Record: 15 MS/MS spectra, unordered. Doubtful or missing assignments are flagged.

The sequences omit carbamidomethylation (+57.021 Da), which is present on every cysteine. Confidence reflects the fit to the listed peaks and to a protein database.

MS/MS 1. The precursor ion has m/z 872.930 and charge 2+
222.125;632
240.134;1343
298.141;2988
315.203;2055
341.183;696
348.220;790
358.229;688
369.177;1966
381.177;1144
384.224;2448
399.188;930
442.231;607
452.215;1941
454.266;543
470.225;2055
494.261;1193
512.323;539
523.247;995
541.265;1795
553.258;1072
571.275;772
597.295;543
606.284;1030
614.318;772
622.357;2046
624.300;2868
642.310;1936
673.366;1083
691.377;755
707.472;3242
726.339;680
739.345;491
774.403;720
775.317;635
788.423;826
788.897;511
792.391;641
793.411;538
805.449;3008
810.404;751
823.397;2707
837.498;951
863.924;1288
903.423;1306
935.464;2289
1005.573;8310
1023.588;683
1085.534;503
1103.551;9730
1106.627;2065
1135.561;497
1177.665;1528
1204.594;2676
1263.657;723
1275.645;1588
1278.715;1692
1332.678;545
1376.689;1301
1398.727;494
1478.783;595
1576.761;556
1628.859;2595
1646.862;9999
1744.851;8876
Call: APAETATPAPVEKS[+79.9663]PAK
Estimated probability: 99%
Interpreted peaks: 222.13 is b(3)-18, 240.13 is b(3), 298.14 is internal PAE, 315.20 is y(3), 341.18 is a(4), 369.18 is b(4), 384.22 is y(4)-98, 399.19 is internal PAET, 442.23 is a(5), 452.22 is b(5)-18, 454.27 is internal PVEK, 470.23 is b(5), 494.26 is internal PAPVE, 512.32 is y(5)-98, 523.25 is b(6)-18, 541.27 is b(6), 571.28 is internal PAETAT, 614.32 is a(7), 622.36 is internal PAPVEK, 624.30 is b(7)-18, 642.31 is b(7), 739.35 is y(6), 788.42 is y(16)-98^2+, 788.90 is y(15)^2+, 792.39 is b(9)-18, 810.40 is b(9), 837.50 is y(8)-98, 863.92 is prec-18^2+, 935.46 is y(8), 1005.57 is y(10)-98, 1085.53 is y(10)-18, 1103.55 is y(10), 1106.63 is y(11)-98, 1135.56 is b(12), 1177.67 is y(12)-98, 1204.59 is y(11), 1263.66 is b(13), 1275.65 is y(12), 1278.72 is y(13)-98, 1332.68 is b(14)-98, 1376.69 is y(13), 1478.78 is y(15)-98, 1576.76 is y(15), 1744.85 is prec

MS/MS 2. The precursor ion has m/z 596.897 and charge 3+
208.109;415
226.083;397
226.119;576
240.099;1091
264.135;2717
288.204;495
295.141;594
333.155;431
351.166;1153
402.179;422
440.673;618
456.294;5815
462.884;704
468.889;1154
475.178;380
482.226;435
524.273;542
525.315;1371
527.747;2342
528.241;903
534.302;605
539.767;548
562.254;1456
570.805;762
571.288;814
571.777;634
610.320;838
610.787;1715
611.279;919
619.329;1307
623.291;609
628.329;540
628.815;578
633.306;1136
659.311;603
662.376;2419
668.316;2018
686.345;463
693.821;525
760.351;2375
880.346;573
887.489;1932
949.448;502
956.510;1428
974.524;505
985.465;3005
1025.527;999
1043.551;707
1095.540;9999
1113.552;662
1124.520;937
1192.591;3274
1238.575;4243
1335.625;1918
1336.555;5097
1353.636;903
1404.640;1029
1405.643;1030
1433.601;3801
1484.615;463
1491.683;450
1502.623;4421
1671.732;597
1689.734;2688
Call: TSS[+79.9663]PPSS[+79.9663]PQHS[+79.9663]PALR
Estimated probability: 60%
Other contenders: TS[+79.9663]SPPSS[+79.9663]PQHS[+79.9663]PALR (prob. 15%); T[+79.9663]SSPPSS[+79.9663]PQHS[+79.9663]PALR (prob. 15%)
Too few site-determining ions to place the modification firmly.
Interpreted peaks for the first candidate: 226.12 is internal PQ, 288.20 is y(2), 456.29 is y(4), 525.32 is y(5)-98, 527.75 is y(9)-98^2+, 623.29 is y(5), 662.38 is y(6)-98, 668.32 is y(12)-98^2+, 760.35 is y(6), 887.49 is y(8)-98, 985.47 is y(8), 1238.58 is y(11)-98, 1335.63 is y(12)-98, 1336.56 is y(11), 1433.60 is y(12), 1502.62 is y(13)-98

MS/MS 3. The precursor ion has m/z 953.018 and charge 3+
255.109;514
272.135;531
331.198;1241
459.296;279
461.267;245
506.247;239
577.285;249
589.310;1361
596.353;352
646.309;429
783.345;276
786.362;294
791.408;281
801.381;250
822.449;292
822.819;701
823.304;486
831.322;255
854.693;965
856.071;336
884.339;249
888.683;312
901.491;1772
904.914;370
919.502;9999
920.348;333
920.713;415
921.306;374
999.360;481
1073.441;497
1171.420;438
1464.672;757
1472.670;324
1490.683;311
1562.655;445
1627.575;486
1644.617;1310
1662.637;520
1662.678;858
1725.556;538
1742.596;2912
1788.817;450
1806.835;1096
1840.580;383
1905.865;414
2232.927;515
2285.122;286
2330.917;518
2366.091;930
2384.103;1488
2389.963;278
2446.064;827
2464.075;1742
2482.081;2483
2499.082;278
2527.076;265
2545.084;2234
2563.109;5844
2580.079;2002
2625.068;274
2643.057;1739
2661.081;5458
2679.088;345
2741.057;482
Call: DRPHAS[+79.9663]GT[+79.9663]DGDES[+79.9663]EEDPPEHKPSK
Estimated probability: 98%
Interpreted peaks: 255.11 is b(2)-17, 272.14 is b(2), 331.20 is y(3), 459.30 is y(4), 506.25 is b(4), 577.29 is b(5), 589.31 is internal PPEHK, 596.35 is y(5), 646.31 is b(6)-98, 822.45 is y(7), 884.34 is b(8)-98, 901.49 is y(8)-18, 919.50 is y(8), 1171.42 is b(11)-98, 1490.68 is y(13)-98, 1725.56 is b(15)-98, 1840.58 is b(16)-98

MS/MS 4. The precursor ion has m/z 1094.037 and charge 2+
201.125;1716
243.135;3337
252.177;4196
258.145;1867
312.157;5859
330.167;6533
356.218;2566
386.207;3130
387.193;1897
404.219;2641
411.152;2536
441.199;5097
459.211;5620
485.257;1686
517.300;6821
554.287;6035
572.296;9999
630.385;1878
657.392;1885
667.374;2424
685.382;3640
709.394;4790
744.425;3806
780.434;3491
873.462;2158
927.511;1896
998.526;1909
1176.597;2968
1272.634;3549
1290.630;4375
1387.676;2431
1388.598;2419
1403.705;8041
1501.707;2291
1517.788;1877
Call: ISELEIINSS[+79.9663]FENILQEK picked at isotope +1
Estimated probability: 85%
Other contenders: ISELEIINS[+79.9663]SFENILQEK picked at isotope +1 (prob. 10%)
Too few site-determining ions to place the modification firmly.
Interpreted peaks for the first candidate: 201.13 is b(2), 243.14 is internal EL, 258.15 is y(2)-18, 312.16 is b(3)-18, 330.17 is b(3), 356.22 is internal LEI, 386.21 is y(3)-18, 387.19 is y(3)-17, 404.22 is y(3), 459.21 is internal SELE, 517.30 is y(4), 554.29 is b(5)-18, 572.30 is b(5), 630.39 is y(5), 667.37 is b(6)-18, 685.38 is b(6), 744.43 is y(6), 873.46 is y(7), 1176.60 is y(10)-98, 1290.63 is y(11)-98, 1388.60 is y(11), 1403.71 is y(12)-98, 1501.71 is y(12)

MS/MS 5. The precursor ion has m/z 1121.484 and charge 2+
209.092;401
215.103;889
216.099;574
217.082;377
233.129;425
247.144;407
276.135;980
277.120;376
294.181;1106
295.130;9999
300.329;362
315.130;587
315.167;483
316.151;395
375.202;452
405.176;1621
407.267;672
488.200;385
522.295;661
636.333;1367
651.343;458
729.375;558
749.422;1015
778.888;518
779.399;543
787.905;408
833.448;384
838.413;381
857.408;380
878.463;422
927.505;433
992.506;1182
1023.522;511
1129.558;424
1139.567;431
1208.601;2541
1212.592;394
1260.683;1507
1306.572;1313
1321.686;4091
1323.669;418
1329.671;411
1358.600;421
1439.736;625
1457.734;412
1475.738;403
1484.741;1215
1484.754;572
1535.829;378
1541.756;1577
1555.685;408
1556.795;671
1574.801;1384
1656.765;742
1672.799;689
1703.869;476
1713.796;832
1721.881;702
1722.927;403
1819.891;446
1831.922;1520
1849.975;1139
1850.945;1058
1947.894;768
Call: VDTDGN[+0.9840]GYIS[+79.9663]FNELNDLFK
Estimated probability: 90%
Interpreted peaks: 215.10 is b(2), 294.18 is y(2), 316.15 is b(3), 407.27 is y(3), 488.20 is b(5), 522.30 is y(4), 636.33 is y(5), 749.42 is y(6), 857.41 is y(15)-98^2+, 878.46 is y(7), 992.51 is y(8), 1139.57 is y(9), 1208.60 is y(10)-98, 1306.57 is y(10), 1321.69 is y(11)-98, 1484.74 is y(12)-98, 1541.76 is y(13)-98, 1713.80 is y(15)-98

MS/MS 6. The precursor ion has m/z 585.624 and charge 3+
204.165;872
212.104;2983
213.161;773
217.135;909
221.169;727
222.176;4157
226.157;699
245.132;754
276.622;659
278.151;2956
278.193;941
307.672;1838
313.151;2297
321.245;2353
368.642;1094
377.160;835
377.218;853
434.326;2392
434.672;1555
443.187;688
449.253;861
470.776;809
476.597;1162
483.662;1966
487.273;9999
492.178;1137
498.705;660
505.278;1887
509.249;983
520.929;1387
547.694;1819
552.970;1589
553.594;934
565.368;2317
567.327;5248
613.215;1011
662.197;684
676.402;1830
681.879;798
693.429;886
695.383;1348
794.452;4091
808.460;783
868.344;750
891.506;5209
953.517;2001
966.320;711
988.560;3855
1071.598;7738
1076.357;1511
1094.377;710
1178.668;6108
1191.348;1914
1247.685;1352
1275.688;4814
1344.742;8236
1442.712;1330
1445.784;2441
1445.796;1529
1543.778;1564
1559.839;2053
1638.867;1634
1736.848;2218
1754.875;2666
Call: PNTPS[+79.9663]PKPLEGRPER
Estimated probability: 80%
Other contenders: PNT[+79.9663]PSPKPLEGRPER (prob. 15%)
Too few site-determining ions to place the modification firmly.
Interpreted peaks for the first candidate: 212.10 is b(2), 307.67 is y(5)^2+, 313.15 is b(3), 552.97 is prec-98^3+, 953.52 is y(8), 1178.67 is y(10), 1247.69 is y(11)-98, 1344.74 is y(12)-98, 1442.71 is y(12), 1445.78 is y(13)-98, 1543.78 is y(13), 1559.84 is y(14)-98

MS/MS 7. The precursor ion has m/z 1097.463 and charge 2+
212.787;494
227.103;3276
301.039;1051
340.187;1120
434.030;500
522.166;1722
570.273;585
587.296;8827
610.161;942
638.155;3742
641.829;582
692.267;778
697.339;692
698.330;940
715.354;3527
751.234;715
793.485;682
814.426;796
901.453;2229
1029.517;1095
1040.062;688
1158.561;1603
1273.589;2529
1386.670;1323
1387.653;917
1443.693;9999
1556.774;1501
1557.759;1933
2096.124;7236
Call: unknown

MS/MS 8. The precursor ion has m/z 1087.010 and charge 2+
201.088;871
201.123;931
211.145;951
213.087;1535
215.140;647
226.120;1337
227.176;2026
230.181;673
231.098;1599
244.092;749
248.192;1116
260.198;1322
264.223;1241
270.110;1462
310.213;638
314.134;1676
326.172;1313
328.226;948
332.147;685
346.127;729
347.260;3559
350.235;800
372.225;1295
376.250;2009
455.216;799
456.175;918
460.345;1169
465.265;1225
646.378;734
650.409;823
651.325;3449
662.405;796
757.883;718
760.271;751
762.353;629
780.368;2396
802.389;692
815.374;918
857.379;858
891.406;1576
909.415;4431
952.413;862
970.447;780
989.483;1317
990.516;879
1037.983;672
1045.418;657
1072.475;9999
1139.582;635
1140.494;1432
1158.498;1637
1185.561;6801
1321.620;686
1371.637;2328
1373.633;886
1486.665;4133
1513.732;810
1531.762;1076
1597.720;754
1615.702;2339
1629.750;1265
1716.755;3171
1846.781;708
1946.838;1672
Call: LLTETEDWLYEEGEDQAK[+4.0251]
Estimated probability: 99%
Interpreted peaks: 213.09 is internal TE-18, 215.14 is internal LT, 227.18 is b(2), 231.10 is internal TE, 244.09 is internal DQ, 310.21 is b(3)-18, 314.13 is internal TET-18, 328.23 is b(3), 332.15 is internal TET, 346.13 is internal TED, 350.24 is y(3), 465.27 is y(4), 651.33 is y(6), 762.35 is y(7)-18, 780.37 is y(7), 802.39 is b(7), 891.41 is y(8)-18, 909.42 is y(8), 970.45 is b(8)-18, 1072.48 is y(9), 1185.56 is y(10), 1371.64 is y(11), 1486.67 is y(12), 1615.70 is y(13), 1716.76 is y(14), 1946.84 is y(16)

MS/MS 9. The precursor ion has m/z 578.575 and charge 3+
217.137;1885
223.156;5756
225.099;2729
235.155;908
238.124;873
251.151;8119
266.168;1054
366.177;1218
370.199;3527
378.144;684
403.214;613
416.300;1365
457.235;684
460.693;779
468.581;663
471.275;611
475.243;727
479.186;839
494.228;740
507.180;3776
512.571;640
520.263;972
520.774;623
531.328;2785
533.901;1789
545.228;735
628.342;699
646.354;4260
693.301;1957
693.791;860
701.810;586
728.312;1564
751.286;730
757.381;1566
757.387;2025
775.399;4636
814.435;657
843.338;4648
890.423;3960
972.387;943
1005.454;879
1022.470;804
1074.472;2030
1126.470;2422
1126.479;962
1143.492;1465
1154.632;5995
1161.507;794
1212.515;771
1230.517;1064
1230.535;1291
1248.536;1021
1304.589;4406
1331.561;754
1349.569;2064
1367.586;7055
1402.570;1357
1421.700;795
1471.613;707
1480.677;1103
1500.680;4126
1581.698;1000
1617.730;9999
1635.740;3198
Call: HLHSSS[+79.9663]DDEDDRLK
Estimated probability: 55%
Other contenders: HLHSS[+79.9663]SDDEDDRLK (prob. 40%)
Too few site-determining ions to place the modification firmly.
Interpreted peaks for the first candidate: 223.16 is a(2), 238.12 is b(4)^2+, 251.15 is b(2), 266.17 is y(4)^2+, 370.20 is b(3)-18, 416.30 is y(3), 457.24 is b(4)-18, 475.24 is b(4), 494.23 is y(8)-18^2+, 531.33 is y(4), 628.34 is y(5)-18, 646.35 is y(5), 693.30 is y(12)-98^2+, 757.39 is y(6)-18, 775.40 is y(6), 890.42 is y(7), 1005.45 is y(8), 1074.47 is y(9)-98, 1161.51 is y(10)-98, 1248.54 is y(11)-98

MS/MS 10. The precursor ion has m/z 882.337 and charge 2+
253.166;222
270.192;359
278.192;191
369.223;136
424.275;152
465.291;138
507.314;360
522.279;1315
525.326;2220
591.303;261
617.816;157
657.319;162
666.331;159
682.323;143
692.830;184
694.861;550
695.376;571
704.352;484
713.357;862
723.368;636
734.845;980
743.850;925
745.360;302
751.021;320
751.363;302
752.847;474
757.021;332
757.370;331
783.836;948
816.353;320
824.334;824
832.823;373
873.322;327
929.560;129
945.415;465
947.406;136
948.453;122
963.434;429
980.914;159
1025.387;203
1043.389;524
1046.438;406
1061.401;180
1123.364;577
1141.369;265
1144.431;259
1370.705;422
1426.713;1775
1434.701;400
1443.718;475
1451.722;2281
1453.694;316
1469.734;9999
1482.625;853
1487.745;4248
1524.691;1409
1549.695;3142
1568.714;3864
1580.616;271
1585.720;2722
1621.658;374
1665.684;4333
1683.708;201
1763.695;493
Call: IRHDS[+79.9663]S[+79.9663]DTS[+79.9663]PPRR
Estimated probability: 60%
Other contenders: IRHDS[+79.9663]SDT[+79.9663]S[+79.9663]PPRR (prob. 15%); IRHDSS[+79.9663]DT[+79.9663]S[+79.9663]PPRR (prob. 10%); IRHDS[+79.9663]S[+79.9663]DT[+79.9663]SPPRR (prob. 5%)
Too few site-determining ions to place the modification firmly.
Interpreted peaks for the first candidate: 253.17 is b(2)-17, 270.19 is b(2), 507.31 is y(4)-18, 522.28 is b(4), 525.33 is y(4), 591.30 is b(5)-98, 873.32 is prec-18^2+, 1141.37 is b(9)-98, 1144.43 is y(9)-98

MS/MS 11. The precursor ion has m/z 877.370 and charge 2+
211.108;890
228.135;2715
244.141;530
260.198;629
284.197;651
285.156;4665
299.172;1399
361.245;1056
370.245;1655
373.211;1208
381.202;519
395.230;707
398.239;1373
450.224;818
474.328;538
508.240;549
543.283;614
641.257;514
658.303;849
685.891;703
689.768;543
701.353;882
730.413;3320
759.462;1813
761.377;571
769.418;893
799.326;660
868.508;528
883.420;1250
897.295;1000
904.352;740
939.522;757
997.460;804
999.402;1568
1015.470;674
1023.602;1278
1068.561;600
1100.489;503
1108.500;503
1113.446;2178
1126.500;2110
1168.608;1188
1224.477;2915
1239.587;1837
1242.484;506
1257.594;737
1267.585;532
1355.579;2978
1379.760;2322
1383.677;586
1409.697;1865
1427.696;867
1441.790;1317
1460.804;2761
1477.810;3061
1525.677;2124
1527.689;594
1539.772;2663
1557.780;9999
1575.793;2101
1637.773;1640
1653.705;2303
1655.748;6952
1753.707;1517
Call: SRHS[+79.9663]S[+79.9663]IS[+79.9663]PSTLTLK
Estimated probability: 85%
Interpreted peaks: 244.14 is b(2), 260.20 is y(2), 361.25 is y(3), 381.20 is b(3), 450.22 is b(4)-98, 474.33 is y(4), 759.46 is y(7), 897.30 is b(7)-98

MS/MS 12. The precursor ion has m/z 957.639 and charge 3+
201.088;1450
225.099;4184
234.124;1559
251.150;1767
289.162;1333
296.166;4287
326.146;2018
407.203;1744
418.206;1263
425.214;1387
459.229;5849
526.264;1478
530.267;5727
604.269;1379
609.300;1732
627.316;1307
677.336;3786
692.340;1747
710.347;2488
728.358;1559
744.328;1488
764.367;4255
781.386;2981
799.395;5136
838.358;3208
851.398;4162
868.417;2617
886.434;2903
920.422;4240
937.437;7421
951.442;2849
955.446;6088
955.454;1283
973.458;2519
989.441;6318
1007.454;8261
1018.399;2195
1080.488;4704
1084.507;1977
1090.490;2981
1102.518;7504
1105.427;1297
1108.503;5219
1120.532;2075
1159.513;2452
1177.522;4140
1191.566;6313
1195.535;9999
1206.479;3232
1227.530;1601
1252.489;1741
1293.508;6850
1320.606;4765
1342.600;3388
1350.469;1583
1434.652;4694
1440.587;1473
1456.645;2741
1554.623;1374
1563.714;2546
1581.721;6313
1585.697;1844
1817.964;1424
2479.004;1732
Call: IHDLEDDLEM[+15.9949]S[+79.9663]S[+79.9663]DAS[+79.9663]DAS[+79.9663]GEEGGR
Estimated probability: 75%
Interpreted peaks: 251.15 is b(2), 289.16 is y(3), 418.21 is y(4), 604.27 is y(6), 744.33 is y(8)-98, 838.36 is b(7), 951.44 is b(8), 1080.49 is b(9), 1227.53 is b(10)

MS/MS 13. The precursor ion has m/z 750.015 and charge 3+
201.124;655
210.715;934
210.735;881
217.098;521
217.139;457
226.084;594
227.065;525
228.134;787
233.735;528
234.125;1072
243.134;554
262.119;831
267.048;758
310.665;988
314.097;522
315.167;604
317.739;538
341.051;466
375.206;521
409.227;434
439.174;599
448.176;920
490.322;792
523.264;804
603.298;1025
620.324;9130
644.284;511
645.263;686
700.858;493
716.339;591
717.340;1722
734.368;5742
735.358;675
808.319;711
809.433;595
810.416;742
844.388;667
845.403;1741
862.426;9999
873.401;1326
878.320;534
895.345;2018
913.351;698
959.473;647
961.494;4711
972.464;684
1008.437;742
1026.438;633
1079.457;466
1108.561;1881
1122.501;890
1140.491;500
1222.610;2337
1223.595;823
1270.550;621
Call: QDSSTGSYSINFVQNPNNNR[+6.0201]
Estimated probability: 99%
Interpreted peaks: 201.12 is internal SI, 226.08 is b(2)-18, 227.07 is b(2)-17, 228.13 is internal IN, 234.13 is internal NF-28, 262.12 is internal NF, 310.67 is y(5)^2+, 314.10 is b(3)-17, 315.17 is internal SIN, 375.21 is internal INF, 409.23 is y(3), 523.26 is y(4), 603.30 is y(5)-17, 620.32 is y(5), 717.34 is y(6)-17, 734.37 is y(6), 808.32 is b(8)-18, 845.40 is y(7)-17, 862.43 is y(7), 895.35 is b(9)-18, 913.35 is b(9), 959.47 is y(17)^2+, 961.49 is y(8), 1008.44 is b(10)-18, 1026.44 is b(10), 1108.56 is y(9), 1140.49 is b(11), 1222.61 is y(10)

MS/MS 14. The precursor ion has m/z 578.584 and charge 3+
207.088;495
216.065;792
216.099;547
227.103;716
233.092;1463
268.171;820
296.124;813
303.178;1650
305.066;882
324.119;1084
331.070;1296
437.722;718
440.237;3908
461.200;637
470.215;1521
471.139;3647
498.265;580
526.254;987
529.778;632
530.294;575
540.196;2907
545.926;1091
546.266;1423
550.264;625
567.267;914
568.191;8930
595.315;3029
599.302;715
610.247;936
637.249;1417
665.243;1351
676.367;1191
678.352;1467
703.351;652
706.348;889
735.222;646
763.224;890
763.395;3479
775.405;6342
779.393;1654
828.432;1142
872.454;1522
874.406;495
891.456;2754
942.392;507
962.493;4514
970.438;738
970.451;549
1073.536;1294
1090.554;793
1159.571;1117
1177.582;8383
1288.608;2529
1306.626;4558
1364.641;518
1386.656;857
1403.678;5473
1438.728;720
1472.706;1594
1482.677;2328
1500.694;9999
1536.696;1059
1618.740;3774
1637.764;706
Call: YS[+79.9663]PESQAQSVHHQR
Estimated probability: 99%
Interpreted peaks: 233.09 is b(2)-98, 303.18 is y(2), 331.07 is b(2), 437.72 is y(7)-17^2+, 440.24 is y(3), 545.93 is prec-98^3+, 546.27 is prec-98^3+ isotope, 676.37 is y(5), 763.40 is y(6), 891.46 is y(7), 962.49 is y(8), 1090.55 is y(9), 1159.57 is y(10)-18, 1177.58 is y(10), 1288.61 is y(11)-18, 1306.63 is y(11), 1386.66 is y(12)-17, 1403.68 is y(12), 1472.71 is y(13)-98

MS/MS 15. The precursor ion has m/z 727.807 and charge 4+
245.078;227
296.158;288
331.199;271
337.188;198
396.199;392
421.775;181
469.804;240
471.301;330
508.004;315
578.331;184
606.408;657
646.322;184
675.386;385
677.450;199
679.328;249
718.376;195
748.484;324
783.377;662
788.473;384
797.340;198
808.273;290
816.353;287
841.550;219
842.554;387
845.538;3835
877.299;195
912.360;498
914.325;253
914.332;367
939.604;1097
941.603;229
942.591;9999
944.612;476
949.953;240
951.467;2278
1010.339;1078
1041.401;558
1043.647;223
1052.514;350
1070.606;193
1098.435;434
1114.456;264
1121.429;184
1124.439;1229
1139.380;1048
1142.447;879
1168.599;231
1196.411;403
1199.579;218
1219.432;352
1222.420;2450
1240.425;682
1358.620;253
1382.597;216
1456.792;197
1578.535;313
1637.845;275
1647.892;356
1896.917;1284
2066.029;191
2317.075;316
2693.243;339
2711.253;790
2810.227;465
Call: RTS[+79.9663]S[+79.9663]PRS[+79.9663]PPSSSEIFTPAHEENVR
Estimated probability: 20%
Other contenders: RT[+79.9663]SS[+79.9663]PRS[+79.9663]PPSSSEIFTPAHEENVR (prob. 20%); RT[+79.9663]S[+79.9663]SPRS[+79.9663]PPSSSEIFTPAHEENVR (prob. 5%)
Too few site-determining ions to place the modification firmly.
Interpreted peaks for the first candidate: 646.32 is y(5), 783.38 is y(6), 914.33 is b(7)-98, 951.47 is y(8), 1052.51 is y(9), 1199.58 is y(10), 1578.54 is b(13)-18, 1896.92 is y(17), 2317.08 is y(20)

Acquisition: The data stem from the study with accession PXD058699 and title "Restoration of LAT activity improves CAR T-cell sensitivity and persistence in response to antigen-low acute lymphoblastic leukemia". Sample organism: Homo sapiens. The sample was digested using trypsin. Run on Q Exactive HF-X. The software merged each recognised isotope cluster into one peak at charge 1.